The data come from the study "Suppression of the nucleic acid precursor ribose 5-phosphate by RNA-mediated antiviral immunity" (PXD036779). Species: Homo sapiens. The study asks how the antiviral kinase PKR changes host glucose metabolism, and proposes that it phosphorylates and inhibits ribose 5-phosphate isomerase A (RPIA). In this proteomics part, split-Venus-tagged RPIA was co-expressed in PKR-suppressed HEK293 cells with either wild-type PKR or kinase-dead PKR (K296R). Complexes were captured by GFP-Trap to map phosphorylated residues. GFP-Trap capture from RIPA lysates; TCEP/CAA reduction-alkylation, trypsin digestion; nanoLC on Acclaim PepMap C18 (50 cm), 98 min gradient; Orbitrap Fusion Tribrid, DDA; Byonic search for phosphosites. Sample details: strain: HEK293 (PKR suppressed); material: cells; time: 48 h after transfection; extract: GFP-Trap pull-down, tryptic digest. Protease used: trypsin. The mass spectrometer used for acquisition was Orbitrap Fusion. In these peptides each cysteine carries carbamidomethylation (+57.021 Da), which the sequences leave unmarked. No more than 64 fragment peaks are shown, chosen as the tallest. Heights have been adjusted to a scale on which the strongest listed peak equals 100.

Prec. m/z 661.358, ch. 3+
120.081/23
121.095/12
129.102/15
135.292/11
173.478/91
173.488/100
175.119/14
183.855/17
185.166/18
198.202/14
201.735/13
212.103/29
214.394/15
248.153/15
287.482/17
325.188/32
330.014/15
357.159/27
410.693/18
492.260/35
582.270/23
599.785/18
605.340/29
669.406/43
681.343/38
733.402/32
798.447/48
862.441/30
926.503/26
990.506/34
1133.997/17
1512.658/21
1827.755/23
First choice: VLPNLPCVVQEGAIVM[Oxidation]AR
P(correct): 90%
Runners-up: n/a
Calculated mass: 1981.0489 Da; Bond coverage: 6 of 17; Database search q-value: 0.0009; Observed mass: 1981.052 Da; Order not fixed by the main ion series: V1-V9, G12-A13, V15-A17
Fragment assignments:
175.119 y1
185.166 a2
325.188 internal-LPN
357.159 internal-PCV
492.260 y4
582.270 internal-PNLPC
605.340 y5
669.406 y7-64
681.343 internal-PNLPCV
733.402 y7
798.447 y8-64
862.441 y8
926.503 y9-64
990.506 y9